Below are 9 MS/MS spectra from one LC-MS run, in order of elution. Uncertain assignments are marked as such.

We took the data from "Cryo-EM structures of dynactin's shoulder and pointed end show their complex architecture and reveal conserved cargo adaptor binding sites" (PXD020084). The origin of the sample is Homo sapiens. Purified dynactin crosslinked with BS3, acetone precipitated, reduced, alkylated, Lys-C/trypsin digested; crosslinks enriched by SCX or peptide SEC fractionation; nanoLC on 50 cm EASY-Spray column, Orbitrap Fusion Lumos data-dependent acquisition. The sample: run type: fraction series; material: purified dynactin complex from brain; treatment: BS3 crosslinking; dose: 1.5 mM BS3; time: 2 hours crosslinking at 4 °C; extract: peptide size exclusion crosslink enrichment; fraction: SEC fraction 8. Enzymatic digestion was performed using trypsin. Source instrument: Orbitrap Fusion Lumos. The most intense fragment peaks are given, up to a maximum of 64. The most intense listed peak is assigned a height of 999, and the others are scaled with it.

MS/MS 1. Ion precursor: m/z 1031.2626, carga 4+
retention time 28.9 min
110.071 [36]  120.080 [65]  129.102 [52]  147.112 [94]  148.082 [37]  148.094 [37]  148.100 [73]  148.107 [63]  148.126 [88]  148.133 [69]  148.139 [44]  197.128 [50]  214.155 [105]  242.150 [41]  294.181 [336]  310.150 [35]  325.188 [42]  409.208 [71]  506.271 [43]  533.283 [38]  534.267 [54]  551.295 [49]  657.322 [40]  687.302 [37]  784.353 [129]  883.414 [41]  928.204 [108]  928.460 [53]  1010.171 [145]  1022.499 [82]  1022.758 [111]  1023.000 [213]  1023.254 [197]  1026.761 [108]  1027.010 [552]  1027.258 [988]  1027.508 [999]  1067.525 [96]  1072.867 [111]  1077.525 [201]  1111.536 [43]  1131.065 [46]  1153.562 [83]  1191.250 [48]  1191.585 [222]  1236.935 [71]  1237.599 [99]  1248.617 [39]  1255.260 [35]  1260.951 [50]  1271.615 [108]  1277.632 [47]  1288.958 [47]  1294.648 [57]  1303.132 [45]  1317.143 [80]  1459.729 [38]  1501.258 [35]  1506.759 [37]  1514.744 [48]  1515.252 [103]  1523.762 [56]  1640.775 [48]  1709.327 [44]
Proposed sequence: QLTAHLQDVNRELTNQQEASVERQQQPPPETFDFK
Conf.: 0.90
Theoretical neutral mass: 4121.0202 Da; Bonds covered: 10 of 34
Fragment ions:
| m/z | ion |
|---|---|
| 110.071 | imm(H) |
| 120.080 | imm(F) |
| 129.102 | y1-H2O |
| 147.112 | y1 |
| 214.155 | a2 |
| 242.150 | b2 |
| 294.181 | y2 |
| 310.150 | internal TAH |
| 325.188 | b3-H2O |
| 409.208 | y3 |
| 533.283 | b5-H2O |
| 534.267 | b5-NH3 |
| 551.295 | b5 |
| 657.322 | y5 |
| 687.302 | internal PPETFD |
| 883.414 | y7 |
| 1026.761 | prec-H2O^4 |
| 1027.010 | prec-NH3^4 |
| 1027.258 | prec-NH3^4+i |
| 1027.508 | prec-NH3^4+2i |
| 1077.525 | y9 |
| 1153.562 | y29^3 |
| 1191.250 | y30^3 |
| 1236.935 | y31^3 |
| 1514.744 | b26-NH3^2 |
| 1515.252 | b26-NH3^2+i |

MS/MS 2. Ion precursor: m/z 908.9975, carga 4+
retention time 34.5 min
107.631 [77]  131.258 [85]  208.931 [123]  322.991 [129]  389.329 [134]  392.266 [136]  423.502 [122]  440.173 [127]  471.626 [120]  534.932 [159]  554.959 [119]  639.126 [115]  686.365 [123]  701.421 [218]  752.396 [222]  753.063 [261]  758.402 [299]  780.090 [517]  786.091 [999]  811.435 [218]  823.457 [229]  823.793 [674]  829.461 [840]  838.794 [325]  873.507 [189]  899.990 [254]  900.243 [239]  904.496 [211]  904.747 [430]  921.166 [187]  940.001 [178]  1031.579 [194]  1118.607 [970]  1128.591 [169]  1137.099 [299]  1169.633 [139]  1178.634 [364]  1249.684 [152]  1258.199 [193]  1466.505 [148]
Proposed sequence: none found

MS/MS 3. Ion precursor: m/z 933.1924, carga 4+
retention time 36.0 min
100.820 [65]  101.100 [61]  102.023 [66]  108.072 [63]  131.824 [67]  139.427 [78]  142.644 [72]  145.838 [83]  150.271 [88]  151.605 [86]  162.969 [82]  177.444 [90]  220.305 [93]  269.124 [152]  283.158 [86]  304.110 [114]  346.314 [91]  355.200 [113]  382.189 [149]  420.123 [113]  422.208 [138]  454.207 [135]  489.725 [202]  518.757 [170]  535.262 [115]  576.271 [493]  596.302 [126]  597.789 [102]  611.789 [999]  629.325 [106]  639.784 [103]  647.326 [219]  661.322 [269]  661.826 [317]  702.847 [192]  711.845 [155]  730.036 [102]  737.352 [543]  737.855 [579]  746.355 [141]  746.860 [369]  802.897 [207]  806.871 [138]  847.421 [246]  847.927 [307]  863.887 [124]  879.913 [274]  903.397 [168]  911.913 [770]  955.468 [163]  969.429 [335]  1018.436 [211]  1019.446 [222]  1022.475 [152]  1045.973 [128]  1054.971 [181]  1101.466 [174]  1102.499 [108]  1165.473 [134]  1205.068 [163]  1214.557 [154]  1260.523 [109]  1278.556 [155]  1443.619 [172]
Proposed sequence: MIHSM(+15.99)VAHLDAVTSLAVDPNGIYLM(+15.99)SGSHDC(+57.02)SIR
Conf.: 0.85
Next best: something unlisted (confidence 0.15)
Theoretical neutral mass: 3728.7419 Da; Bonds covered: 13 of 33
Fragment ions:
| m/z | ion |
|---|---|
| 269.124 | internal PNG |
| 382.189 | b3 |
| 518.757 | b9^2 |
| 535.262 | y4 |
| 576.271 | b10^2 |
| 611.789 | b11^2 |
| 639.784 | y11^2 |
| 661.322 | b12^2 |
| 661.826 | b12^2+i |
| 702.847 | b13-H2O^2 |
| 711.845 | b13^2 |
| 746.355 | b14-H2O^2 |
| 802.897 | b15-H2O^2 |
| 847.421 | b16^2 |
| 847.927 | b16^2+i |
| 879.913 | y16-CH4SO^2 |
| 903.397 | y16-NH3^2 |
| 911.913 | y16^2 |
| 969.429 | y17^2 |
| 1018.436 | y9 |
| 1019.446 | y9+i |
| 1045.973 | y19-NH3^2 |
| 1101.466 | y10-CH4SO |
| 1102.499 | y20-NH3^2 |
| 1165.473 | y10 |
| 1205.068 | y22^2 |
| 1214.557 | y11-CH4SO |
| 1278.556 | y11 |

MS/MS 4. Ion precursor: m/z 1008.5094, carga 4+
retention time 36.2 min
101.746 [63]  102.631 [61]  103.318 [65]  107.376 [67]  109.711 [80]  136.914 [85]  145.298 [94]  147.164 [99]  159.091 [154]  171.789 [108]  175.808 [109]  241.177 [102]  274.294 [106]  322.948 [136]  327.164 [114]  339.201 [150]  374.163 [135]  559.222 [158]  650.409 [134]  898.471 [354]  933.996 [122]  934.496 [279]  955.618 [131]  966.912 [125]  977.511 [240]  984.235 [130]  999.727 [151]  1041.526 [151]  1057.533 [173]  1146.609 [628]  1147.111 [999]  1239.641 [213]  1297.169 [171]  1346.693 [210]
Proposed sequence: ANGNPKPTVQWM(+15.99)VNGEPLQSAPPNPNREVAGDTIIFR
Conf.: 0.60
Next best: something unlisted (confidence 0.40)
Fragment ions:
| m/z | ion |
|---|---|
| 159.091 | imm(W) |
| 339.201 | internal PLQ |
| 898.471 | y16^2 |
| 933.996 | y17^2 |
| 977.511 | y18^2 |
| 1146.609 | y21^2 |
| 1147.111 | y21^2+i |
| 1239.641 | y23^2 |

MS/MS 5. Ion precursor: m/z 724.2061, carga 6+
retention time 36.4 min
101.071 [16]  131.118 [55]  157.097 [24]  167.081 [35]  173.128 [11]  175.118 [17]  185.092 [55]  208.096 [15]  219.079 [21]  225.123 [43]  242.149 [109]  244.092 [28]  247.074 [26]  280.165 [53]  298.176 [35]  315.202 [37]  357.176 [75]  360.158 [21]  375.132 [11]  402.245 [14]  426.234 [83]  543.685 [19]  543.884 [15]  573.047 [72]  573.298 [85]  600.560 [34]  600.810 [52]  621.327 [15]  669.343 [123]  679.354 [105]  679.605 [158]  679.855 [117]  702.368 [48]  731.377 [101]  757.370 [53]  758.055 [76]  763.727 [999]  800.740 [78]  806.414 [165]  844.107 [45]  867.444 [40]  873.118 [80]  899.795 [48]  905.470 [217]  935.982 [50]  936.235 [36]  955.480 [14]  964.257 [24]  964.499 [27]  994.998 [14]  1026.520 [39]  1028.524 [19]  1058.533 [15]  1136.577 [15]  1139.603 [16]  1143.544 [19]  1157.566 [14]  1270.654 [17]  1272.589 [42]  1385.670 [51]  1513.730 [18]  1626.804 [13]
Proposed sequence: LQDMLANLRDVDELPSLQPSVGSPSRPSSSRLPEHEINR
Conf.: 0.90
Theoretical neutral mass: 4339.1979 Da; Bonds covered: 15 of 38
Fragment ions:
| m/z | ion |
|---|---|
| 101.071 | imm(Q) |
| 157.097 | internal VG |
| 167.081 | internal PS-H2O |
| 175.118 | y1 |
| 185.092 | internal PS |
| 219.079 | internal DM-CO |
| 225.123 | b2-NH3 |
| 242.149 | b2 |
| 244.092 | internal QD |
| 247.074 | internal DM |
| 280.165 | internal LPS-H2O |
| 298.176 | internal LPS |
| 357.176 | b3 |
| 360.158 | internal DML |
| 375.132 | internal QDM |
| 402.245 | y3 |
| 426.234 | internal PSLQ |
| 621.327 | y16^3 |
| 669.343 | y11^2 |
| 702.368 | y19^3 |
| 731.377 | y20^3 |
| 757.370 | b13^2 |
| 763.727 | y21^3 |
| 806.414 | y22^3 |
| 844.107 | y23^3 |
| 873.118 | y24^3 |
| 905.470 | y25^3 |
| 994.998 | y18-NH3^2 |
| 1026.520 | b18^2 |
| 1136.577 | y21-NH3^2 |
| 1270.654 | b35^3 |
| 1513.730 | b13 |
| 1626.804 | b14 |

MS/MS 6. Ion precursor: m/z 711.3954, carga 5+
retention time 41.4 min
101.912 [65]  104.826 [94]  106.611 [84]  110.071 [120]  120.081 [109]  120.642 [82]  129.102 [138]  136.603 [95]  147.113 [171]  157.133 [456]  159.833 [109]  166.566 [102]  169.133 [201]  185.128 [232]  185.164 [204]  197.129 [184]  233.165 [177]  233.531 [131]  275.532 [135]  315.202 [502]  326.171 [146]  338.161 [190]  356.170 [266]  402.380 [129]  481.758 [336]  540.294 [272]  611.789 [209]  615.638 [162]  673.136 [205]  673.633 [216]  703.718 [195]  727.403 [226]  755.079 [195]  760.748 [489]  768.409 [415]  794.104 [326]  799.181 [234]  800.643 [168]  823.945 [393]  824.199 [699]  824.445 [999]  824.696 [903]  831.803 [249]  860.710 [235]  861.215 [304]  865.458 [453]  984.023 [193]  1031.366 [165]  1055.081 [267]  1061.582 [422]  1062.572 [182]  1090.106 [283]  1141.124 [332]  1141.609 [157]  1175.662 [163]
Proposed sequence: ALAFHPVEPVLVTASEDHTLKLWNLQKTVPAK
Conf.: 0.90
Theoretical neutral mass: 3551.9504 Da; Bonds covered: 9 of 31
Fragment ions:
| m/z | ion |
|---|---|
| 110.071 | imm(H) |
| 120.081 | imm(F) |
| 129.102 | y1-H2O |
| 147.113 | y1 |
| 157.133 | a2 |
| 185.128 | b2 |
| 315.202 | y3 |
| 326.171 | internal PVE |
| 356.170 | internal AFH |
| 481.758 | b9^2 |
| 540.294 | b5 |
| 760.748 | y20^3 |
| 865.458 | b8 |
| 1061.582 | b10 |
| 1090.106 | y19^2 |

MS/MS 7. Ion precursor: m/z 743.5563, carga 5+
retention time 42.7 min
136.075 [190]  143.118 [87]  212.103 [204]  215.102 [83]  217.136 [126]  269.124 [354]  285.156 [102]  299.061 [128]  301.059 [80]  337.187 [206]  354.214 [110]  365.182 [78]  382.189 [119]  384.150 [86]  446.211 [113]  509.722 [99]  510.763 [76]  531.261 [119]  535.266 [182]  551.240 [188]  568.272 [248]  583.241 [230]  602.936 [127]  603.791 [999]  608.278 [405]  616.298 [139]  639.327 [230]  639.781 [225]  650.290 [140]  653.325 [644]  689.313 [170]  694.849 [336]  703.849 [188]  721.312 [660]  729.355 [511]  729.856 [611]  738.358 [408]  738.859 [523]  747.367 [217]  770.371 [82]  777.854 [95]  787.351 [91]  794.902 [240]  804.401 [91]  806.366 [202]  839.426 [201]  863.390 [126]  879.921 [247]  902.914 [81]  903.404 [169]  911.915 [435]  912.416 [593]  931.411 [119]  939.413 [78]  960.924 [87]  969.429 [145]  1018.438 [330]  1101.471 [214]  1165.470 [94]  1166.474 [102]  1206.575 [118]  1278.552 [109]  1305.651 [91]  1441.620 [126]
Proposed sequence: MIHSMVAHLDAVTSLAVDPNGIYLM(+15.99)SGSHDC(+57.02)SIR
Conf.: 0.99
Theoretical neutral mass: 3712.7470 Da; Bonds covered: 22 of 33
Fragment ions:
| m/z | ion |
|---|---|
| 136.075 | imm(Y) |
| 212.103 | internal PN |
| 215.102 | internal VD |
| 217.136 | a2 |
| 269.124 | internal PNG |
| 285.156 | internal NGI |
| 382.189 | b3 |
| 384.150 | internal DPNG |
| 509.722 | y9^2 |
| 510.763 | b9^2 |
| 535.266 | y4 |
| 551.240 | y10-CH4SO^2 |
| 568.272 | b10^2 |
| 583.241 | y10^2 |
| 603.791 | b11^2 |
| 608.278 | y16^3 |
| 639.781 | y11^2 |
| 650.290 | y5 |
| 653.325 | b12^2 |
| 689.313 | y12-CH4SO^2 |
| 694.849 | b13-H2O^2 |
| 703.849 | b13^2 |
| 721.312 | y12^2 |
| 738.358 | b14-H2O^2 |
| 738.859 | b14-H2O^2+i |
| 747.367 | b14^2 |
| 770.371 | b7 |
| 777.854 | y13^2 |
| 787.351 | y6 |
| 794.902 | b15-H2O^2 |
| 806.366 | y14^2 |
| 839.426 | b16^2 |
| 863.390 | y15^2 |
| 879.921 | y16-CH4SO^2 |
| 902.914 | y16-H2O^2 |
| 903.404 | y16-NH3^2 |
| 911.915 | y16^2 |
| 912.416 | y16^2+i |
| 931.411 | y8 |
| 969.429 | y17^2 |
| 1018.438 | y9 |
| 1101.471 | y10-CH4SO |
| 1165.470 | y10 |
| 1166.474 | y10+i |
| 1206.575 | b11 |
| 1278.552 | y11 |
| 1305.651 | b12 |
| 1441.620 | y12 |

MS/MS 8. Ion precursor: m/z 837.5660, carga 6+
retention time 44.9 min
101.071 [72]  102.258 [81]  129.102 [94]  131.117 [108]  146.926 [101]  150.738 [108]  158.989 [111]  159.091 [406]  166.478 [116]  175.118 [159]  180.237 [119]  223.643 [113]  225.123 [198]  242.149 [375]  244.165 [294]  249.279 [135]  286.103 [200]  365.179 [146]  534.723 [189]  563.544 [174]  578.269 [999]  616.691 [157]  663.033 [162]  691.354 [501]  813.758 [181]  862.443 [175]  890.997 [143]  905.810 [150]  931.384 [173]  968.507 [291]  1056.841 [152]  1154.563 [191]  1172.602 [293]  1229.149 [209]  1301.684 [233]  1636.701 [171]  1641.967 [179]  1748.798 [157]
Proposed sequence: none found

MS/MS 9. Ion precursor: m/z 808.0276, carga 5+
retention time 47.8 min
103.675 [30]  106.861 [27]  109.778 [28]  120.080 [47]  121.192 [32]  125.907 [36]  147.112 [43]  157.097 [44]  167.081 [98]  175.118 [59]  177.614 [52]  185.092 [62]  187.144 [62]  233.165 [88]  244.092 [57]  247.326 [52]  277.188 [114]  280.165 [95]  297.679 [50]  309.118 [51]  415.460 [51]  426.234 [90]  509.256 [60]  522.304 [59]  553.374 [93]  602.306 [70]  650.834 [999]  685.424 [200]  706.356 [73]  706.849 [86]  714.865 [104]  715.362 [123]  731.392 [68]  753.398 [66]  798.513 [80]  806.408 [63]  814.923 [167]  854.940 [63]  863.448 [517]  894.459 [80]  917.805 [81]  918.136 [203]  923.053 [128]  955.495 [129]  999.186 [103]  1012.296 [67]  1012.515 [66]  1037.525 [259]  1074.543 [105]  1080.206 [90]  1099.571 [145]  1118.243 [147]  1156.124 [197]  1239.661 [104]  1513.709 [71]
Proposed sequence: no confident match